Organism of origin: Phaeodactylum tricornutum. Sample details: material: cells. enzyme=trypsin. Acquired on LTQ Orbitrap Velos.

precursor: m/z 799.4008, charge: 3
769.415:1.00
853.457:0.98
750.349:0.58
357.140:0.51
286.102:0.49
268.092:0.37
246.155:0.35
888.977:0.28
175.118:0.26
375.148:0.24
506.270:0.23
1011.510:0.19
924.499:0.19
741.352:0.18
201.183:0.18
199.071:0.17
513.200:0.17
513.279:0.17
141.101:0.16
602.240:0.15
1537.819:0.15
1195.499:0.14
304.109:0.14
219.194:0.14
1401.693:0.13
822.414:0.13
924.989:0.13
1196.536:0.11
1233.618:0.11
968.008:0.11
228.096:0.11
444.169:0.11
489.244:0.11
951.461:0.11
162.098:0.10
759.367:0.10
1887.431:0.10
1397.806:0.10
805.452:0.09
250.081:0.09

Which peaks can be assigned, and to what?
| m/z | ion |
|---|---|
| 175.118 | y1 |
| 506.270 | y4 |
| 822.414 | y7 |
| 951.461 | y8 |
| 1537.819 | y11 |
| 769.415 | y11²⁺ |
| 853.457 | y13²⁺ |
| 888.977 | y14²⁺ |
| 924.499 | y15²⁺ |
| 968.008 | y16²⁺ |
| 304.109 | b3 |
| 375.148 | b4 |
| 489.244 | y4-NH3 |
| 199.071 | b2-H2O |
| 286.102 | b3-H2O |
| 357.140 | b4-H2O |
| 444.169 | b5-H2O |
| 602.240 | b7-H2O |

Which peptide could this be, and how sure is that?
[Acetyl]-SSSASSAAPAPGK[iTRAQ8plex]ESTQPSFR
Probability correct: 0.99